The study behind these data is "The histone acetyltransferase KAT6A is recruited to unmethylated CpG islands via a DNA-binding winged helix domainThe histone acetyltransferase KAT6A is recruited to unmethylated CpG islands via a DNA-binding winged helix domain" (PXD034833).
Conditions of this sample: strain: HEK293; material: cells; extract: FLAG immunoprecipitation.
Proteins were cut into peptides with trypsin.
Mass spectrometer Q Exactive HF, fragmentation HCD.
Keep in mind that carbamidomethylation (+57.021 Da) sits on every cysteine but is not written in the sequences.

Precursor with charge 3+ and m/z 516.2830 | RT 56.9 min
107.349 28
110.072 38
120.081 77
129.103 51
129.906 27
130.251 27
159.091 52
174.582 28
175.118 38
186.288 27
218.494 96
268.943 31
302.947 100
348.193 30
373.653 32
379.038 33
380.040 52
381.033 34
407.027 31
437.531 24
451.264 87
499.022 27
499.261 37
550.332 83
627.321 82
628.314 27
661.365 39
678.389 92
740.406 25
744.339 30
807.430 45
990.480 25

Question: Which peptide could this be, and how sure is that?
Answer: DGRVAQLEQVYIR
Probability correct: 99%

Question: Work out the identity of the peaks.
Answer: y1 = 175.118, y3 = 451.264, y4 = 550.332, y5 = 678.389, y6 = 807.430, b5 = 499.261, b6 = 627.321, b7 = 740.406, y5-17 = 661.365

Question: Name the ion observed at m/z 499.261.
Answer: The peak at m/z 499.261 belongs to b5, i.e. the first 5 residues (DGRVA), charge 1+.